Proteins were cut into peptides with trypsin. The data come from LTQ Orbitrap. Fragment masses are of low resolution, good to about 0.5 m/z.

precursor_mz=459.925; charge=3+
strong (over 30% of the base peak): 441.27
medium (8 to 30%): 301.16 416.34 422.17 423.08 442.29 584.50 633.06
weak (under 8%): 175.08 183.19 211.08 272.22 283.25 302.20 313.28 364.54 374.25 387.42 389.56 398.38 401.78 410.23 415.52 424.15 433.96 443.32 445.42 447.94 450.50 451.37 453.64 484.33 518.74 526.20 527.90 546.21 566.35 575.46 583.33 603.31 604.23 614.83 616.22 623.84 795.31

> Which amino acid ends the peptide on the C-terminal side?
K (lysine).

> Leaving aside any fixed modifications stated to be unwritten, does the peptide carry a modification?
The answer is no.

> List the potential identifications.
LPLSTAPTANHAGK, probability 99%

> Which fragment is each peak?
y8 = 795.31, y8^2 = 398.38, y9^2 = 433.96, y11^2 = 527.90, y12^2 = 584.50, y13^2 = 633.06, y12-H2O^2 = 575.46, y13-H2O^3 = 416.34

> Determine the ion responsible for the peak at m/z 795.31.
mz=795.31; ion=y8; description=the last 8 residues (PTANHAGK), charge 1+

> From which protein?
GYF domain-containing protein (OsJ_23024, Q6ZE11), residues 1575 to 1588.

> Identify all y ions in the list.
y8, y9, y11, y12 and y13.